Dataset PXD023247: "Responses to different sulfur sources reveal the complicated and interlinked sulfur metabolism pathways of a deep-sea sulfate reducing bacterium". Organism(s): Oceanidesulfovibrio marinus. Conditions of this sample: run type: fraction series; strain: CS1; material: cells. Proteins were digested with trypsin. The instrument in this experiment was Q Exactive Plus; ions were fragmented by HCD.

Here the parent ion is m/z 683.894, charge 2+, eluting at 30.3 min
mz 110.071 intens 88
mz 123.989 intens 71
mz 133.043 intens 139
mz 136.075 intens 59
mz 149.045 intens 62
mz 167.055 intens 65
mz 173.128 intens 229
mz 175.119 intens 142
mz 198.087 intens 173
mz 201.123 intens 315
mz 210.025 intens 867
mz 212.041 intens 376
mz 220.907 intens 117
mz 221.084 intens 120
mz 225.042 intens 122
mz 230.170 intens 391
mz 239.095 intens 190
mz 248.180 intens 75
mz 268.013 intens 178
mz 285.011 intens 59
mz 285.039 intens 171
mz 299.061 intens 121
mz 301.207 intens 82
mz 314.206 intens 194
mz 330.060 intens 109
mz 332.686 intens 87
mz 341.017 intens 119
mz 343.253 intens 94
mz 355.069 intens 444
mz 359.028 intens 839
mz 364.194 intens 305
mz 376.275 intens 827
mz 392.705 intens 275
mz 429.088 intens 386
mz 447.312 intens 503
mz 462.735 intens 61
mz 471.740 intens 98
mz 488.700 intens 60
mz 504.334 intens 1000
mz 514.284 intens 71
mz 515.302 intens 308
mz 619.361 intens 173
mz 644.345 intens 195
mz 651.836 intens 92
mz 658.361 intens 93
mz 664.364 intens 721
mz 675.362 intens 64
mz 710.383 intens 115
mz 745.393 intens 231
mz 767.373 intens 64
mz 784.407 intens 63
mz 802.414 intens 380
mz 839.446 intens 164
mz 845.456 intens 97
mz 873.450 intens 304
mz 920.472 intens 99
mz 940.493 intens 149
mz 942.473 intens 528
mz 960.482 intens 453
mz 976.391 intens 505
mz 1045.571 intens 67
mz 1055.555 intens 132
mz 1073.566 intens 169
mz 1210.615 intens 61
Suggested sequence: TVLLTGYGDAK(+229.16)
Estimated confidence: 99%
Modified residues: a TMT 6/10/11-plex tag on K11
Formula: C59[13C]4H104N13[15N]O19
Intensity explained: 21%
Bonds covered: 7 of 10
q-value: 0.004
What each peak is:
imm(Y)	136.075
a(2)	173.128
b(2)	201.123
intact tag	230.170
b(3)	314.206
y(1)	376.275
y(2)	447.312
y(4)	619.361
y(6)	839.446
b(9)	920.472
y(7)	940.493